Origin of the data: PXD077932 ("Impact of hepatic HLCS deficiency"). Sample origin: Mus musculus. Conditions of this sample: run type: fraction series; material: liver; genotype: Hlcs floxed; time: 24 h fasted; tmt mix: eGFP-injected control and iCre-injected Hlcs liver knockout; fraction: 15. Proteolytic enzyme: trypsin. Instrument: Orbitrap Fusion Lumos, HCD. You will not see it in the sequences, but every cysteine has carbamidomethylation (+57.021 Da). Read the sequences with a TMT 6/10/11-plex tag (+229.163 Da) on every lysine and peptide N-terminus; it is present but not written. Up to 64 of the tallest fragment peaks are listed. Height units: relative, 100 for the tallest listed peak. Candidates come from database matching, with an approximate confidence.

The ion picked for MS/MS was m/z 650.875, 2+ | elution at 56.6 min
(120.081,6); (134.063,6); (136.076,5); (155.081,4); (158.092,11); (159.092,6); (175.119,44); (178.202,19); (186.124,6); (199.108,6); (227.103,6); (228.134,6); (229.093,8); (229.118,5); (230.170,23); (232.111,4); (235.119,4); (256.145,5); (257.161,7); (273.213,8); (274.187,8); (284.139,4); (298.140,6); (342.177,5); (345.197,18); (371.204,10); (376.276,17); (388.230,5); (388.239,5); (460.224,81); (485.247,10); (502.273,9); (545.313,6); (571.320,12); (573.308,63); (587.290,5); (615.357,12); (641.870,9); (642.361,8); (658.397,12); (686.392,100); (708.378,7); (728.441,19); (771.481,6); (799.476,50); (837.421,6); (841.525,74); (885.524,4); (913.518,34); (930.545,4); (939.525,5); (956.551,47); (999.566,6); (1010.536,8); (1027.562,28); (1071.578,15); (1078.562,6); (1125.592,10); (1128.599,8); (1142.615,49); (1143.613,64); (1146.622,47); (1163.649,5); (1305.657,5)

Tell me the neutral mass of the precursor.
1299.735 Da; that is (m/z − 1.00728) times 2.

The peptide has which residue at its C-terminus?
R, that is, arginine.

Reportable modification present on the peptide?
None.

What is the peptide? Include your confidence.
DDLLLNNVR
How sure: secure

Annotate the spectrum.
{"686.392": "b4", "460.224": "b2", "841.525": "y7", "573.308": "b3", "799.476": "b5", "956.551": "y8", "175.119": "y1", "913.518": "b6", "1027.562": "b7", "230.170": "intact tag", "728.441": "y6", "345.197": "b1", "658.397": "a4", "615.357": "y5", "158.092": "y1-NH3", "485.247": "y4-NH3", "371.204": "y3-NH3", "502.273": "y4", "641.870": "parent-H2O++", "229.093": "internal NN", "642.361": "parent-NH3++", "274.187": "y2", "1010.536": "b7-NH3", "257.161": "y2-NH3", "999.566": "a7", "228.134": "internal LN", "545.313": "a3", "771.481": "a5", "939.525": "y8-NH3", "229.118": "internal DL", "342.177": "internal LNN", "388.230": "y3", "885.524": "a6"}

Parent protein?
ATP-dependent (S)-NAD(P)H-hydrate dehydratase (Naxd, Q9CZ42), residues 153 to 161.

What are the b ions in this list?
b1, b2, b3, b4, b5, b6 and b7.

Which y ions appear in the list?
y1, y2, y3, y4, y5, y6, y7 and y8.